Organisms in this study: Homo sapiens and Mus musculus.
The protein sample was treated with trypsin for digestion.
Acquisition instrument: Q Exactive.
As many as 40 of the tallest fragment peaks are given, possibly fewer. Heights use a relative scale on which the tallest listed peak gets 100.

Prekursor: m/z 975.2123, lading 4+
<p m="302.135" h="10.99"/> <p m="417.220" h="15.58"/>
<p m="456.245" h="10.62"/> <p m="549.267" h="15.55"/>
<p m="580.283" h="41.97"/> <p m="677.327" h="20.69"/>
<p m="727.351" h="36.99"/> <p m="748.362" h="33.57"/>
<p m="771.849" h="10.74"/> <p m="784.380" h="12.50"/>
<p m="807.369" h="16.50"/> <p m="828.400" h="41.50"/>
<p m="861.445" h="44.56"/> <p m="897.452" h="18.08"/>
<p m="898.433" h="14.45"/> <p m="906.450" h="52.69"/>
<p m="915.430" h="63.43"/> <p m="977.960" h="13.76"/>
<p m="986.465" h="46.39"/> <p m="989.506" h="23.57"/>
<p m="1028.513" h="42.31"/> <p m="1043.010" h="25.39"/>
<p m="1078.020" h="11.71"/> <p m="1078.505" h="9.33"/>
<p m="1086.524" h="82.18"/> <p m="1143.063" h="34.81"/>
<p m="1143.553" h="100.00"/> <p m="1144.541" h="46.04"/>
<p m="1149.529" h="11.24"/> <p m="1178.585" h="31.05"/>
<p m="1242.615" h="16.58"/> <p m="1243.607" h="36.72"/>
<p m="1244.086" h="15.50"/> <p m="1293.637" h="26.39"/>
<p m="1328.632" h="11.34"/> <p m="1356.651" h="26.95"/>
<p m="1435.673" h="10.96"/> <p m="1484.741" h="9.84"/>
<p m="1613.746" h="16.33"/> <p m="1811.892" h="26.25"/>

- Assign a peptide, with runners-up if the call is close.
  1) AGKYEQAIQC(cam)YTEAISLC(cam)PTEKNVDLSTFYQNR (99%)

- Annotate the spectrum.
  302.135 [internal TEA] | 417.220 [y3] | 456.245 [internal PTEK] | 549.267 [b5] | 580.283 [y4] | 677.327 [b6] | 727.351 [y5] | 748.362 [b7] | 771.849 [b13²⁺] | 807.369 [b14²⁺] | 828.400 [y6] | 861.445 [b8] | 897.452 [y15-H2O²⁺] | 906.450 [y15²⁺] | 915.430 [y7] | 977.960 [y16-NH3²⁺] | 986.465 [y16²⁺] | 989.506 [b9] | 1028.513 [y8] | 1043.010 [y17²⁺] | 1078.020 [y18-NH3²⁺] | 1086.524 [y18²⁺] | 1143.063 [y19²⁺] | 1143.553 [y9] | 1149.529 [b10] | 1178.585 [y20²⁺] | 1242.615 [y10] | 1293.637 [y22²⁺] | 1328.632 [b23²⁺] | 1356.651 [y11] | 1435.673 [b25²⁺] | 1484.741 [y12] | 1613.746 [b14] | 1811.892 [y15]

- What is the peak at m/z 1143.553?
  The ion y9 gives the peak at m/z 1143.553; it corresponds to the last 9 residues (DLSTFYQNR), charge 1+.

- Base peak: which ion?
  The signal at m/z 1143.553 corresponds to y9, namely the last 9 residues (DLSTFYQNR), charge 1+.